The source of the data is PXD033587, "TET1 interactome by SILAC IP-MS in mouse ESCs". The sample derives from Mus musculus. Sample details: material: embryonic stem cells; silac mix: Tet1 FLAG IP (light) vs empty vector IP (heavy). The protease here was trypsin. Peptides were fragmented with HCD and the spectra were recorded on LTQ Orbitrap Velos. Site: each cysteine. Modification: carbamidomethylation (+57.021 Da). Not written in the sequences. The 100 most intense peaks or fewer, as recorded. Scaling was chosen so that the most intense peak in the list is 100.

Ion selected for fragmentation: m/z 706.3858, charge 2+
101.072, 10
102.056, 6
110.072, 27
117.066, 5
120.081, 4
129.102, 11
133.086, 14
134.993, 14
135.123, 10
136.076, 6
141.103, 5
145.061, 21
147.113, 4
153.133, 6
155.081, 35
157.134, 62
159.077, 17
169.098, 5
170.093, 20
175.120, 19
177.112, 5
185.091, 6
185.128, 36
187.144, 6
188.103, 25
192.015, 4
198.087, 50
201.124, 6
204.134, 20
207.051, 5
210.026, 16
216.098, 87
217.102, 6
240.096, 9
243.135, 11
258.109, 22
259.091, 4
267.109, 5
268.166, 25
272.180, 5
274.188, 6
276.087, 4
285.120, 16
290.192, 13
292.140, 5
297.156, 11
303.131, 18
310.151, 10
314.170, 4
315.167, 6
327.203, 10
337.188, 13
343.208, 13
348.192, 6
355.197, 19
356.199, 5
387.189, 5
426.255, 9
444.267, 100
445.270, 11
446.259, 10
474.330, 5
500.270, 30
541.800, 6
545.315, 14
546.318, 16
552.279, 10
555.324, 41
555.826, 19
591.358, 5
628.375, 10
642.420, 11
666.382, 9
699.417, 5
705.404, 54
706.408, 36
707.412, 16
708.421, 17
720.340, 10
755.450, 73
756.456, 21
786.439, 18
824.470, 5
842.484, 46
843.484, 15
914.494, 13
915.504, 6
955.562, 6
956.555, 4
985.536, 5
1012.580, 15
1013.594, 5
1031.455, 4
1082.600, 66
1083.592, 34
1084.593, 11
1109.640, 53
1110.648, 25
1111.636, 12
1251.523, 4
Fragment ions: 153.133 (y1), 290.192 (y2), 444.267 (y4), 545.315 (y5), 755.450 (y7), 842.484 (y8), 955.562 (y9), 1012.580 (y10), 1109.640 (y11), 555.324 (y11²⁺), 145.061 (b2), 216.098 (b3), 303.131 (b4), 135.123 (y1-H2O), 272.180 (y2-H2O), 426.255 (y4-H2O), 824.470 (y8-H2O), 546.318 (y11-H2O²⁺), 198.087 (b3-H2O), 285.120 (b4-H2O), 552.279 (b7-H2O), 117.066 (a2), 188.103 (a3), 155.081 (int. PG), 159.077 (int. SA), 185.091 (int. SP), 201.124 (int. LS), 268.166 (int. PGL), 292.140 (int. PGH), 355.197 (int. SPGL), 110.072 (imm. H), 217.102 (b3 isotope), 356.199 (int. SPGL isotope), 445.270 (y4 isotope), 555.826 (y11²⁺ isotope), 756.456 (y7 isotope), 843.484 (y8 isotope), 1110.648 (y11 isotope)
Likeliest peptide: GSASPGLSPLTPGHK(+6.02) - 0.99
Modified residues: a heavy SILAC label on K15; Precursor error: +0.6 ppm; Intensity explained: 52%; Cleavages seen: 11 of 14; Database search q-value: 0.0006; Source protein: Telomere-associated protein RIF1 (Rif1, Q6PR54); Species: Mus musculus; Precursor neutral mass: 1410.757 Da